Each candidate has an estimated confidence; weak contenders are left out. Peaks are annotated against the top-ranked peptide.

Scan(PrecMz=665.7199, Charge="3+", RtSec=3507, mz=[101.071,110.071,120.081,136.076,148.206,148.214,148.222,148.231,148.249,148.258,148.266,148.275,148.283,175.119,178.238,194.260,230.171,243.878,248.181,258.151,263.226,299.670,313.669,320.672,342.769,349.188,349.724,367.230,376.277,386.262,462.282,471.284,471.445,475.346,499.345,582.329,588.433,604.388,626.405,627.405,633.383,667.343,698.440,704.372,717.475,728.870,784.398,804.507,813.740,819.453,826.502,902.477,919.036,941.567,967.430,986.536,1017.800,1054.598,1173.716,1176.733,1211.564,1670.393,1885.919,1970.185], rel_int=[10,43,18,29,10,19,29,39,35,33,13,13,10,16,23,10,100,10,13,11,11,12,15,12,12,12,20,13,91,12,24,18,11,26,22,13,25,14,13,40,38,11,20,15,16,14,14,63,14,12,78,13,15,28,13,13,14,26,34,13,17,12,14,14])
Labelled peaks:
376.277	y1 +K(+229.16)
475.346	y2 +V
588.433	y3 +L
717.475	y4 +E
804.507	y5 +S
941.567	y6 +H
471.284	y6^2
386.262	b2 +(+229.16)-VG
499.345	b3 +L
627.405	b4 +Q
698.440	b5 +A
826.502	b6 +Q
1054.598	b8 +PM
704.372	b11^2 +HSE
462.282	y6-18^2
101.071	immonium Q
110.071	immonium H
230.171	tag ion
Possible identities:
- (+229.16)-VGLQAQPMHSELVK(+229.16) 99%
PTMs: a TMT 6/10/11-plex tag on the N-terminus and a TMT 6/10/11-plex tag on K14; Monoisotopic mass: 1994.1389 Da; Matched intensity: 46%; Cleavages seen: 11 of 13; Protein's organism: Felis catus; Order not fixed by the main ion series: V1-G2, P7-M8

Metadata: The origin of the sample is Felis catus. Experimental condition: material: kidney medulla. The protease used was trypsin. Spectra from Orbitrap Fusion Lumos.